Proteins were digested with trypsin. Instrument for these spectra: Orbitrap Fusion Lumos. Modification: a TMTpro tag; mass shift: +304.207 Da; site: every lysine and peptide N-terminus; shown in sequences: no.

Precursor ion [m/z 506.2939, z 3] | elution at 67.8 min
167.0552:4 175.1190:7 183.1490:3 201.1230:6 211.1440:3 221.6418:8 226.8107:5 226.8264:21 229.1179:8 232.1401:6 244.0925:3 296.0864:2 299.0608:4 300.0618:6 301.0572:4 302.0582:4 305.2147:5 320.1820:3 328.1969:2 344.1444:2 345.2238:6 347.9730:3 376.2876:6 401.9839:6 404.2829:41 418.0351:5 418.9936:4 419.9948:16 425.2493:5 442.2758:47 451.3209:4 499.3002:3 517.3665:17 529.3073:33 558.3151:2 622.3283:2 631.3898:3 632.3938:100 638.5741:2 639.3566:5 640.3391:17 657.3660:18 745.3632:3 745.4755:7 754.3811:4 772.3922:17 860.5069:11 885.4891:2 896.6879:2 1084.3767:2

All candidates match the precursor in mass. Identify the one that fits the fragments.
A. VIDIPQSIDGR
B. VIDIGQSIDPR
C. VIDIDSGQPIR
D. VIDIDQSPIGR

Candidate D. Looking at matched b and y ions, we get 8 for A, 7 for B, 9 for C and 13 for D.

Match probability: 0.99
Assigned peaks: 175.1190 (y1) | 183.1490 (int. PI-CO) | 201.1230 (int. ID-CO) | 211.1440 (int. PI) | 221.6418 (y4 2+) | 229.1179 (int. ID) | 232.1401 (y2) | 244.0925 (int. DQ) | 305.2147 (tag ion) | 320.1820 (y6-H2O 2+) | 328.1969 (y3-NH3) | 344.1444 (int. DID) | 345.2238 (y3) | 376.2876 (a1) | 404.2829 (b1) | 425.2493 (y4-NH3) | 442.2758 (y4) | 517.3665 (b2) | 529.3073 (y5) | 632.3938 (b3) | 639.3566 (y6-H2O) | 640.3391 (y6-NH3) | 657.3660 (y6) | 745.4755 (b4) | 754.3811 (y7-H2O) | 772.3922 (y7) | 860.5069 (b5)